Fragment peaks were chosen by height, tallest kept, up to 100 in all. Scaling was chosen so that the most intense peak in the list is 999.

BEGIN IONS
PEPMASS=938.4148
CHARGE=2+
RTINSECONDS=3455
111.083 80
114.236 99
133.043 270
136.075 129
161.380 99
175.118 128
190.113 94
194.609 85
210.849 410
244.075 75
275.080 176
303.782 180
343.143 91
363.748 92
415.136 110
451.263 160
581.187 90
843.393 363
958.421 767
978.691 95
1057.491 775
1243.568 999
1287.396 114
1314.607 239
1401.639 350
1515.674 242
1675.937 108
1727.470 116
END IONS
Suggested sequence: VTC(+57.02)NSAWVDYNDYLR 99%
Mods: carbamidomethylation on C3
Formula: C82H118N22O27S
Bond coverage: 9 of 14
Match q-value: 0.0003
From protein: Uncharacterized protein LOC116295620 isoform X1 (LOC116295620, A0A6P8I381)
Location: 181-195
Neutral mass: 1874.815 Da
Fragment ions: Imm-C(cam) = 133.043, Imm-Y = 136.075, y1 = 175.118, int(C(+57.02)N) = 275.080, b3-H2O = 343.143, y3 = 451.263, y6 = 843.393, y7 = 958.421, y8 = 1057.491, y9 = 1243.568, y10 = 1314.607, y11 = 1401.639, y12 = 1515.674

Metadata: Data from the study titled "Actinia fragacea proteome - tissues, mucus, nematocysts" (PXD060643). Species: Actinia fragacea. For digestion, trypsin was used. Acquisition details: instrument Q Exactive HF, fragmentation HCD.